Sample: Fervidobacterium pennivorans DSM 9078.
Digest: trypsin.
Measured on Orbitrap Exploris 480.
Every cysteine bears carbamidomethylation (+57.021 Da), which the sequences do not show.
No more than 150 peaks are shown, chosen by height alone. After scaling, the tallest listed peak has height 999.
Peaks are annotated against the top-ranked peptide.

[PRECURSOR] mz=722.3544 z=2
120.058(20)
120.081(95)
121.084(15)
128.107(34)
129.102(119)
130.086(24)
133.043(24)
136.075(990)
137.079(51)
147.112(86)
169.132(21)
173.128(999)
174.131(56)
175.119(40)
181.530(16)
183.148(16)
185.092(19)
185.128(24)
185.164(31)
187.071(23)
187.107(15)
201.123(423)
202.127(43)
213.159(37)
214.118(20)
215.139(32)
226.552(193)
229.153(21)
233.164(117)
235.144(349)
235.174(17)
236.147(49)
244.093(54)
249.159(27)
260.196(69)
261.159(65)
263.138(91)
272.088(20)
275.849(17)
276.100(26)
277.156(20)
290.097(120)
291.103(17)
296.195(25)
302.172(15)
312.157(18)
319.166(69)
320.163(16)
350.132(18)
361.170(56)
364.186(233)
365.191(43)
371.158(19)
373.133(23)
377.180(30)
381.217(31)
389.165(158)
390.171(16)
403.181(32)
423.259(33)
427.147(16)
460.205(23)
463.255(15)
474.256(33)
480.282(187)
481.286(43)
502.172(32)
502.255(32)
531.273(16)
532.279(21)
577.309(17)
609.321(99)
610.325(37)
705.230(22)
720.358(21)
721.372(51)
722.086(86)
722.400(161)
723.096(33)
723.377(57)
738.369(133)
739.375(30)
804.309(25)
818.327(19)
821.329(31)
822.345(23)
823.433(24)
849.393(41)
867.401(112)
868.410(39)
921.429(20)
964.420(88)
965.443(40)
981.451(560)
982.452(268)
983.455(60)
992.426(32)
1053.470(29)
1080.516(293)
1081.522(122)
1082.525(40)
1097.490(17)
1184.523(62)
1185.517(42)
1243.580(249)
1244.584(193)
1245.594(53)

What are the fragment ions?
147.11 [y1] | 260.20 [y2] | 423.26 [y3] | 480.28 [y4] | 609.32 [y5] | 738.37 [y6] | 867.40 [y7] | 981.45 [y8] | 1080.52 [y9] | 1243.58 [y10] | 201.12 [b2] | 364.19 [b3] | 463.26 [b4] | 964.42 [b8] | 1184.52 [b10] | 129.10 [y1-H2O] | 130.09 [y1-NH3] | 720.36 [y6-H2O] | 361.17 [y6-NH3++] | 849.39 [y7-H2O] | 173.13 [a2] | 187.07 [int. EG] | 214.12 [int. VN] | 235.14 [int. YV-CO] | 244.09 [int. NE] | 249.16 [int. IY-CO] | 263.14 [int. YV] | 277.16 [int. IY] | 350.13 [int. EGY] | 373.13 [int. NEE] | 377.18 [int. YVN] | 136.08 [Y immonium] | 137.08 [Y immonium isotope] | 174.13 [a2 isotope] | 202.13 [b2 isotope] | 236.15 [int. YV-CO isotope] | 365.19 [b3 isotope] | 481.29 [y4 isotope] | 610.33 [y5 isotope] | 739.38 [y6 isotope] | 868.41 [y7 isotope] | 982.45 [y8 isotope] | 983.46 [y8 2nd isotope] | 1081.52 [y9 isotope] | 1082.53 [y9 2nd isotope] | 1185.52 [b10 isotope] | 1244.58 [y10 isotope] | 1245.59 [y10 2nd isotope]

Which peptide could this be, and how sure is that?
SIYVNEEEGYLK
ID confidence: high

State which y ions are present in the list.
y1, y2, y3, y4, y5, y6, y7, y8, y9 and y10.

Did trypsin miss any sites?
No missed sites.